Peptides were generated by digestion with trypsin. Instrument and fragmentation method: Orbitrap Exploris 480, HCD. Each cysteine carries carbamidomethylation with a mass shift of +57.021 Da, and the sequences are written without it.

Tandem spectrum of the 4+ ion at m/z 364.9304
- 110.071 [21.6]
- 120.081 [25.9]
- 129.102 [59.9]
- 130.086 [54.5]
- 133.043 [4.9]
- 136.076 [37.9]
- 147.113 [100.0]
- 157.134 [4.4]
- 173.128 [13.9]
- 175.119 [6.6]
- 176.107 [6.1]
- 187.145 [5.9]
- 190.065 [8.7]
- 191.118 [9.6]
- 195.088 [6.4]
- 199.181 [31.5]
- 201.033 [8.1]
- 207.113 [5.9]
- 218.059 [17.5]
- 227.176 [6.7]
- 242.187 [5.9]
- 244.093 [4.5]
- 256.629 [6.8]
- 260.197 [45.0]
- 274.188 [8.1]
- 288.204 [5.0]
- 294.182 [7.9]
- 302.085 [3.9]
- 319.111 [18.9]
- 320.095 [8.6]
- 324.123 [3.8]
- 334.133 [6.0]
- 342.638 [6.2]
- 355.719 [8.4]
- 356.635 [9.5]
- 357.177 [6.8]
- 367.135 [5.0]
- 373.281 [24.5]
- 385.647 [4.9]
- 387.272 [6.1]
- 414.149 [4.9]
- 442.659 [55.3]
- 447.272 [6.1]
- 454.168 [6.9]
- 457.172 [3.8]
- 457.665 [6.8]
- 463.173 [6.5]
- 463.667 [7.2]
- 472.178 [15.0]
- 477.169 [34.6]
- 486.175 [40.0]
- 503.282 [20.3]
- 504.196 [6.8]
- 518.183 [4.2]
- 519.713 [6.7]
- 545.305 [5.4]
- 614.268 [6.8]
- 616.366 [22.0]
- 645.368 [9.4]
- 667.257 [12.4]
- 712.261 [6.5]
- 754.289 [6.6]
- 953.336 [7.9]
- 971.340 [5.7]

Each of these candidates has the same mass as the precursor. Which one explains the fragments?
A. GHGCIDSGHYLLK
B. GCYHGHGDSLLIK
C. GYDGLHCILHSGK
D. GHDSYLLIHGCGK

Which one? B, GCYHGHGDSLLIK. For the b and y ions, the match counts are 5 for A, 11 for B, 1 for C and 2 for D.

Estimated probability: 99%
Peak labels: y1+ = 147.113 | y1-H2O+ = 129.102 | b8++ = 442.659 | y1-NH3+ = 130.086 | y2+ = 260.197 | b9++ = 486.175 | imm(Y) = 136.076 | b9-H2O++ = 477.169 | int(LL-CO) = 199.181 | y3+ = 373.281 | imm(H) = 110.071 | b2+ = 218.059 | b6++ = 356.635 | a2+ = 190.065 | b9-H2O+ = 953.336 | int(LL) = 227.176 | b6+ = 712.261 | int(HG) = 195.088 | y2-H2O+ = 242.187 | y3++ = 187.145 | b9+ = 971.340 | int(GHGD) = 367.135 | imm(C(cam)) = 133.043 | b4+ = 518.183